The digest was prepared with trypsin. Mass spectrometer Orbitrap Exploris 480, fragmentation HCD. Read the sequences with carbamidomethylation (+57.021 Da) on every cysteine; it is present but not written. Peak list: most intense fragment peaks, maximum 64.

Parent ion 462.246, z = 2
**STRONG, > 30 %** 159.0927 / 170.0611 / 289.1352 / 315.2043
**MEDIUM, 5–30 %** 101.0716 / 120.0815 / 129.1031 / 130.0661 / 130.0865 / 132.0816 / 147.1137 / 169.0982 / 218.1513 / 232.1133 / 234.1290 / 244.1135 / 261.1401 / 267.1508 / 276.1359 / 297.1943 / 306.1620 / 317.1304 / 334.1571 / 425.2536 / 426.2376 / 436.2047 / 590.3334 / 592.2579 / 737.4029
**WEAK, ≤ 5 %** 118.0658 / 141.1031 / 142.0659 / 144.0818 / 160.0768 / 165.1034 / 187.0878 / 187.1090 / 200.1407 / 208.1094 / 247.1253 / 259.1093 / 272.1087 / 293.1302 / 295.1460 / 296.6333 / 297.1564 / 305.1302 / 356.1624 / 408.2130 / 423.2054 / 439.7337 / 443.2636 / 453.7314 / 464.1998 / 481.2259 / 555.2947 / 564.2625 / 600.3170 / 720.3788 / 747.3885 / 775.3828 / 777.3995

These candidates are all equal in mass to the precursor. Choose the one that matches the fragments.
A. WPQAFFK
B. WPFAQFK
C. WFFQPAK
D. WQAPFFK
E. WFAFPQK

C
The matched b and y ions number 2 for A, 2 for B, 8 for C, 2 for D and 4 for E.

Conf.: firm
Explained peaks: {"101.0716": "immonium Q", "120.0815": "immonium F", "129.1031": "y1-H2O", "130.0865": "y1-NH3", "141.1031": "int. PA-CO", "147.1137": "y1", "159.0927": "immonium W", "169.0982": "int. PA", "200.1407": "y2-H2O", "218.1513": "y2", "267.1508": "int. FF-CO", "276.1359": "int. FQ", "295.1460": "int. FF", "297.1564": "int. QPA", "297.1943": "y3-H2O", "306.1620": "a2", "315.2043": "y3", "334.1571": "b2", "423.2054": "int. FFQ", "425.2536": "y4-H2O", "426.2376": "y4-NH3", "443.2636": "y4", "453.7314": "precursor-NH3²⁺", "481.2259": "b3", "590.3334": "y5", "592.2579": "b4-NH3", "720.3788": "y6-NH3", "737.4029": "y6"}